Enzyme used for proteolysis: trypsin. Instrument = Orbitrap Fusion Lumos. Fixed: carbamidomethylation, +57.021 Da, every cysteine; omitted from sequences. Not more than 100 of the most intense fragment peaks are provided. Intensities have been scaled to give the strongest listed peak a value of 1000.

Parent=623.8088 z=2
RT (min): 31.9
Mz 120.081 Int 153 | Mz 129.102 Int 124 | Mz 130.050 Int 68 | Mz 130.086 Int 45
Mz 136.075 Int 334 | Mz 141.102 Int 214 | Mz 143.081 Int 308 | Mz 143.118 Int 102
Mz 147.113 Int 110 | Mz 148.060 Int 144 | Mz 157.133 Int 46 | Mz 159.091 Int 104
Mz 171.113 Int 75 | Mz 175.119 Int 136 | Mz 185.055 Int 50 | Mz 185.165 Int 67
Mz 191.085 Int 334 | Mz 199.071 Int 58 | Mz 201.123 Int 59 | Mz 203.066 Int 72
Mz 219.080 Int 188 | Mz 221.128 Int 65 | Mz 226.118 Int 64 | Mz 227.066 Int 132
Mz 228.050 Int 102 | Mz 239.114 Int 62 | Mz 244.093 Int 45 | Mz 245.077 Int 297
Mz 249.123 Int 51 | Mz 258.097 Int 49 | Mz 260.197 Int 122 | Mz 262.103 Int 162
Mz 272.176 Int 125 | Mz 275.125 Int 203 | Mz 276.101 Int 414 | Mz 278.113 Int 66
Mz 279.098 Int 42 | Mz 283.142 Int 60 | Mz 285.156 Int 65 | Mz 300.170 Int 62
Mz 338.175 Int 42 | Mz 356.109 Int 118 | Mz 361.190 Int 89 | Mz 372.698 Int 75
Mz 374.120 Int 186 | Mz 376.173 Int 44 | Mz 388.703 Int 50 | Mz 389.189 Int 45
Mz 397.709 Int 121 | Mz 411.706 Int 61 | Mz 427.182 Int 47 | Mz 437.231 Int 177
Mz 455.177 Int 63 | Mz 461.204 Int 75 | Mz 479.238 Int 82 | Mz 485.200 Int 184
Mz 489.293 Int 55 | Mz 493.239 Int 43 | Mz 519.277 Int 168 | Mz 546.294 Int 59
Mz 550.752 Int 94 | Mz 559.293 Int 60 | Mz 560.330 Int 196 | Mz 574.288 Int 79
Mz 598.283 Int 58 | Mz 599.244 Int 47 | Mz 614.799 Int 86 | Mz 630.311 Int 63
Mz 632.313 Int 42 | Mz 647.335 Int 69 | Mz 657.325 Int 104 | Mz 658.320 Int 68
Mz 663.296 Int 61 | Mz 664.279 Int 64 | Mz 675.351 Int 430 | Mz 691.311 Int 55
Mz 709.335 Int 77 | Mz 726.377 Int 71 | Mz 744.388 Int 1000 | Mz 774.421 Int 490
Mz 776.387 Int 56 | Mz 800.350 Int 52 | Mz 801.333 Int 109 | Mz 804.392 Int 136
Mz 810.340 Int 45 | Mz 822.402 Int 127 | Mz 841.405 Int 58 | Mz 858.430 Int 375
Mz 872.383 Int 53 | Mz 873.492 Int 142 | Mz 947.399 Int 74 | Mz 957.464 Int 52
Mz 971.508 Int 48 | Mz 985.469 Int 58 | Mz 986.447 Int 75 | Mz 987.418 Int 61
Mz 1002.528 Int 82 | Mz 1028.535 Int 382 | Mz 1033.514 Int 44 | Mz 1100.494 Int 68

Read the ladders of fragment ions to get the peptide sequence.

The precursor appears at m/z 623.8088 with charge 2+; its neutral mass is 1245.603 Da.

The y series goes from the C-terminus, and its starting value is water plus a proton (19.018):
y1 175.119: +156.101 = R
y3 489.293: +314.174 = a gap consistent with K + W
y4 560.330: +71.037 = A
y5 675.351: +115.021 = D
y6 774.421: +99.070 = V
y7 873.492: +99.071 = V
y8 1002.528: +129.036 = E
From the last y ion to the whole peptide (MH+): 244.08 = a gap consistent with D + E, or M(+15.99) + P

b ladder as read from the N-terminus, with a proton (1.007) as the base:
b2 245.077: +244.070 = a gap consistent with D + E, or M(+15.99) + P
b3 374.120: +129.043 = E

Result: (244.070 Da)EVVDA(314.174 Da)R, incomplete where a mass is shown.

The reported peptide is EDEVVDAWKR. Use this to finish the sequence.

- ED: calculated 244.070, observed 244.070
- WK: calculated 314.174, observed 314.174
Its calculated mass is 1245.599 Da, and the precursor gives 1245.603.

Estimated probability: 99%
Assignments: 175.119 -> y_1, 489.293 -> y_3, 560.330 -> y_4, 675.351 -> y_5, 774.421 -> y_6, 873.492 -> y_7, 1002.528 -> y_8, 245.077 -> b_2, 374.120 -> b_3, 227.066 -> b_2-H2O, 356.109 -> b_3-H2O, 455.177 -> b_4-H2O, 614.799 -> p-H2O++, 159.091 -> imm(W)